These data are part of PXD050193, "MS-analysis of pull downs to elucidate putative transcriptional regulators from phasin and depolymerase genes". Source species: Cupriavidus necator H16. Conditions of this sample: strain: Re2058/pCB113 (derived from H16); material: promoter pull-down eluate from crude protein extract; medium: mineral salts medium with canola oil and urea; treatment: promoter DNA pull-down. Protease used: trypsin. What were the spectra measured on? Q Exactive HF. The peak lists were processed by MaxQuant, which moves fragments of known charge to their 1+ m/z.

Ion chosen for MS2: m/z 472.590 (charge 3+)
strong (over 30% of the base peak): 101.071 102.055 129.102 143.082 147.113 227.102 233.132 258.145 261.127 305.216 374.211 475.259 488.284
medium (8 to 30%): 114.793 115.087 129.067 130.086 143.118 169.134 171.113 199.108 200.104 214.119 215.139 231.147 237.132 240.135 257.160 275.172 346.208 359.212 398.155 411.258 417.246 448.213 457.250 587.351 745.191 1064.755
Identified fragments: 147.113 (y1+) | 275.172 (y2+) | 346.208 (y3+) | 417.246 (y4+) | 488.284 (y5+) | 587.351 (y6+) | 261.127 (b2+) | 374.211 (b3+) | 475.259 (b4+) | 129.102 (y1-H2O+) | 130.086 (y1-NH3+) | 257.160 (y2-H2O+) | 258.145 (y2-NH3+) | 411.258 (b4-CH4SO+) | 457.250 (b4-H2O+) | 233.132 (a2+) | 115.087 (internal-AA-CO) | 143.082 (internal-AA) | 143.118 (internal-VA-CO) | 171.113 (internal-VA) | 199.108 (internal-TP) | 200.104 (internal-AQ) | 214.119 (internal-AAA) | 215.139 (internal-LT) | 227.102 (internal-PE) | 101.071 (imm. Q) | 102.055 (imm. E)
Call: M[Oxidation]ILTPEQVAAAQK
Match probability: 99%
Modified residues: oxidation on M1
Monoisotopic mass: 1414.7490 Da
Explained intensity: 82%
Organism: Cupriavidus necator
Observed mass: 1414.748 Da
Order not shown by the fragments: M1-I2, P5-Q7